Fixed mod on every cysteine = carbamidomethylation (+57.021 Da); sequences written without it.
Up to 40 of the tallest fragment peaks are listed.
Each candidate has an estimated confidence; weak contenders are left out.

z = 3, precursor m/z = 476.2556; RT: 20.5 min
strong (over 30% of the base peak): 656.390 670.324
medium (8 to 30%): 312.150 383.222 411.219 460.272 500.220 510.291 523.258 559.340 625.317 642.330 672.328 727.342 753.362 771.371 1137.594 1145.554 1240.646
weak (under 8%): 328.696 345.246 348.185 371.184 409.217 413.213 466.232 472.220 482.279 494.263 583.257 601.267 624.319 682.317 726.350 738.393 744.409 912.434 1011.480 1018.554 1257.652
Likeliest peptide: AVTHGGFTPVDVVK (0.99)
Chemical formula: C65H103N17O19
Precursor mass error: -11.6 ppm
Explained intensity: 70%
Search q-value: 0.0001
Protein: Mitochondrial phosphate carrier protein (PDIGIT_LOCUS9679, A0A9W4XT27)
Location: 48-61
Observed mass: 1425.745 Da
Specificity: one end was not made by the enzyme
Order not fixed by the main ion series: A1-H4, V12-K14
Explained peaks:
| m/z | ion |
|---|---|
| 312.150 | int. PVD |
| 328.696 | y6++ |
| 345.246 | y3 |
| 409.217 | b4 |
| 411.219 | int. PVDV |
| 460.272 | y4 |
| 466.232 | b5 |
| 510.291 | int. PVDVV |
| 523.258 | b6 |
| 559.340 | y5 |
| 642.330 | a7 |
| 656.390 | y6 |
| 670.324 | b7 |
| 753.362 | b8-H2O |
| 771.371 | b8 |
| 1018.554 | y10 |
| 1137.594 | y11-H2O |

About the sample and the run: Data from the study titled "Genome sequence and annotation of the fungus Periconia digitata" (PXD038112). The sample comes from Periconia digitata. Conditions of this sample: strain: Y3 (CNCM I-4278); material: mycelium. Cleaved with trypsin. Instrument used: timsTOF Pro.